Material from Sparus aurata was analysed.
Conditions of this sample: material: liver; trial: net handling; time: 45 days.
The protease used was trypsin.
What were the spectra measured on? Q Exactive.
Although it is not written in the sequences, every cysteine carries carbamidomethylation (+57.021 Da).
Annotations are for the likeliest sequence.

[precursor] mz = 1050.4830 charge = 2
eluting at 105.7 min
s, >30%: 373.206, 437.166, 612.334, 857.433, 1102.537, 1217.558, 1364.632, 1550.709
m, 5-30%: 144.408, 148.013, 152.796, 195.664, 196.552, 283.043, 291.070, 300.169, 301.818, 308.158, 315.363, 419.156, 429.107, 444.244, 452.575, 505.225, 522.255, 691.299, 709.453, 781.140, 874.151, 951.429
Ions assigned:
mz,ion
373.206,y3 +PEK
444.244,y4 +A
612.334,y6 +PA
857.433,y9 +GST
1102.537,y12 +SSA
1217.558,y13 +D
1364.632,y14 +F
1550.709,y15 +W
437.166,b4
419.156,b4-H2O
300.169,int. LW
Interpretation: YGTDLWFDSSAGSTPAAPEK
Probability correct: 0.90
PTMs: none
Calculated monoisotopic mass: 2098.9484 Da
Matched intensity: 61%
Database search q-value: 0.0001
From protein: ADP-ribosylation factor GTPase-activating protein 2 (ARFGAP2, A0A671XEL3)
Residues: 129-148